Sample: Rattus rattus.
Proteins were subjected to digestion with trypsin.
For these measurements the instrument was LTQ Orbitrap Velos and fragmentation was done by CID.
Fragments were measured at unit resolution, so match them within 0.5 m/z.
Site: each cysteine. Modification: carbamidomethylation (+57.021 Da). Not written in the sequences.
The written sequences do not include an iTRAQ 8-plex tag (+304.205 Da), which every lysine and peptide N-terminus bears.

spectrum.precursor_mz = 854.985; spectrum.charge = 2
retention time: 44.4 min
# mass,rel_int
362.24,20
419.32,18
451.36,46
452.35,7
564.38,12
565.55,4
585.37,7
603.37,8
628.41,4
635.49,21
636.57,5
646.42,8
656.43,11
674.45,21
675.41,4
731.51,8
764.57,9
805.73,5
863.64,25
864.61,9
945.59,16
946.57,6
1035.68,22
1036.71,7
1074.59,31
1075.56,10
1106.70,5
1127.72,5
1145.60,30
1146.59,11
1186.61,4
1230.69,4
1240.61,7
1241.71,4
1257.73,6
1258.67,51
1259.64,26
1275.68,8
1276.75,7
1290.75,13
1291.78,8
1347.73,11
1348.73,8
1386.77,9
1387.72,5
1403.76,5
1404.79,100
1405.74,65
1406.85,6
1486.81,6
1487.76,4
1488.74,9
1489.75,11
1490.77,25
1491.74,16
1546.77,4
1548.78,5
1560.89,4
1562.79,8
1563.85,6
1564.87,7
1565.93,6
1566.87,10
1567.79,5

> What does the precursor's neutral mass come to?
The value is 1707.955 Da, the product of (m/z − 1.00728) and 2.

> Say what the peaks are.
y(1) = 451.36; y(2) = 564.38; y(3) = 635.49; y(4) = 764.57; y(5) = 863.64; y(7) = 1035.68; y(8) = 1106.70; y(10) = 1290.75; y(11) = 1347.73; b(1) = 362.24; b(2) = 419.32; b(4) = 603.37; b(5) = 674.45; b(6) = 731.51; b(8) = 945.59; b(9) = 1074.59; b(10) = 1145.60; b(11) = 1258.67; b(4)-18 = 585.37; b(5)-18 = 656.43; b(10)-18 = 1127.72; b(11)-18 = 1240.61; a(5) = 646.42; a(11) = 1230.69; y(1)+i = 452.35; y(2)+i = 565.55; y(3)+i = 636.57; b(5)+i = 675.41; y(5)+i = 864.61; b(8)+i = 946.57; y(7)+i = 1036.71; b(9)+i = 1075.56; b(10)+i = 1146.59; b(11)+i = 1259.64; y(10)+i = 1291.78; y(11)+i = 1348.73

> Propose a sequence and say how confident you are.
GGPSAGDVEAIK
Estimated probability: 99%

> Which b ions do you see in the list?
b1, b2, b4, b5, b6, b8, b9, b10 and b11.

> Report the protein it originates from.
Small nuclear ribonucleoprotein polypeptide A' (Snrpa1, A0A8I6AMZ5, Rattus norvegicus), residues 198 to 209 (shared; other genes: 1).